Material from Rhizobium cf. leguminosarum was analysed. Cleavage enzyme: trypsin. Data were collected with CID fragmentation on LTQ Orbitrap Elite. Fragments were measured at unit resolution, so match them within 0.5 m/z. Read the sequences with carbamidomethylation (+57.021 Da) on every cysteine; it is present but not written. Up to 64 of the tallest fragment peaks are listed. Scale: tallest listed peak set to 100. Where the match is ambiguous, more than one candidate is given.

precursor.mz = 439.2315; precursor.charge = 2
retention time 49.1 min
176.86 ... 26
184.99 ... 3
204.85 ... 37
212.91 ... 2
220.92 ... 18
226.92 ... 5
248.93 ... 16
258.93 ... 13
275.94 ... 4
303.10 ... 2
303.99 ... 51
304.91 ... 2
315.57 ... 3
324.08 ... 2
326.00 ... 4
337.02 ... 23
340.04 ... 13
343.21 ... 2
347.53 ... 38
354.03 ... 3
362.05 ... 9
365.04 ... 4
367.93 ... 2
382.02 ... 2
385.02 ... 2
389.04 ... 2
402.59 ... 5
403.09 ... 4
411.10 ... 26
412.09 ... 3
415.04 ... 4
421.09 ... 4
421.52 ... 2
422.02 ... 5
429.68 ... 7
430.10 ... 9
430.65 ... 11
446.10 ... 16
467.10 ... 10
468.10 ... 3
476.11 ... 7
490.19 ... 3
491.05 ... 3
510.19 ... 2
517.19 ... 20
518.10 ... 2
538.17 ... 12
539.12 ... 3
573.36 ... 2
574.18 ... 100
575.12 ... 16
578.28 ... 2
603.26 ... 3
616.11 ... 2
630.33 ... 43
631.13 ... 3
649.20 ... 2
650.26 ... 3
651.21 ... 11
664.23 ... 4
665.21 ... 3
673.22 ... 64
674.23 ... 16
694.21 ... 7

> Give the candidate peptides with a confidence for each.
#1 GFVYAIAH	95%

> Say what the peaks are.
574.18 y(5); 673.22 y(6); 303.99 b(3); 204.85 b(2); 176.86 a(2); 411.10 y(4); 337.02 y(6)²⁺; 674.23 y(6) isotope; 575.12 y(5) isotope; 340.04 y(3); 538.17 b(5); 651.21 b(6); 467.10 b(4); 430.10 p-H2O²⁺; 226.92 y(2); 412.09 y(4) isotope; 539.12 b(5) isotope; 468.10 b(4) isotope; 510.19 a(5)

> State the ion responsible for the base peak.
The peak at m/z 574.18 is the ion y(5), which here means the last 5 residues (YAIAH), charge 1+.